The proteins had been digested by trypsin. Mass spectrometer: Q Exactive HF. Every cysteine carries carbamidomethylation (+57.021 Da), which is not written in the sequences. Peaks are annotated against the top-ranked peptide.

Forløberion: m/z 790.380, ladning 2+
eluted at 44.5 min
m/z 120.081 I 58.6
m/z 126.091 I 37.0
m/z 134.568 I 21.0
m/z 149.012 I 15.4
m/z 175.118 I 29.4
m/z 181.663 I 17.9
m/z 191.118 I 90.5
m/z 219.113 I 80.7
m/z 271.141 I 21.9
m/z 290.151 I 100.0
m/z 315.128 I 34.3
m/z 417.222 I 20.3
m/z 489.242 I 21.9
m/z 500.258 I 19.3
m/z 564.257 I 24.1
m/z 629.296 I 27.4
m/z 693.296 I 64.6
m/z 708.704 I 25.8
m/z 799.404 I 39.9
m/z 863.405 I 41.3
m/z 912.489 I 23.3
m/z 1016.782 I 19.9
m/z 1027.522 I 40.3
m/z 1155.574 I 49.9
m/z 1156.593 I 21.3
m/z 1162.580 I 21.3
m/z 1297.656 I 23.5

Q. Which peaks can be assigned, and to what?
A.
- 120.081: F immonium
- 126.091: K(ac)-NH3 immonium
- 175.118: y1
- 191.118: a2
- 219.113: b2
- 271.141: int. AAGA
- 290.151: b3
- 315.128: int. AGAD
- 417.222: y3
- 489.242: b6
- 500.258: y4-CH4SO
- 564.257: y4
- 629.296: y5-CH4SO
- 693.296: y5
- 799.404: y6-CH4SO
- 863.405: y6
- 912.489: y7-CH4SO
- 1027.522: y8-CH4SO
- 1155.574: y10-CH4SO
- 1297.656: y12-CH4SO

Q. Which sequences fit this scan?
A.
1) AFAAGADIK[+42.0106]EM[+15.9949]QNR, 0.99

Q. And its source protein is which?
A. Enoyl-CoA hydratase, mitochondrial (Echs1, Q8BH95), residues 93 to 106 (not unique: other genes encoding it, 1).

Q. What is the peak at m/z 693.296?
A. Assignment for m/z 693.296: y5, i.e. the last 5 residues (EMQNR), charge 1+.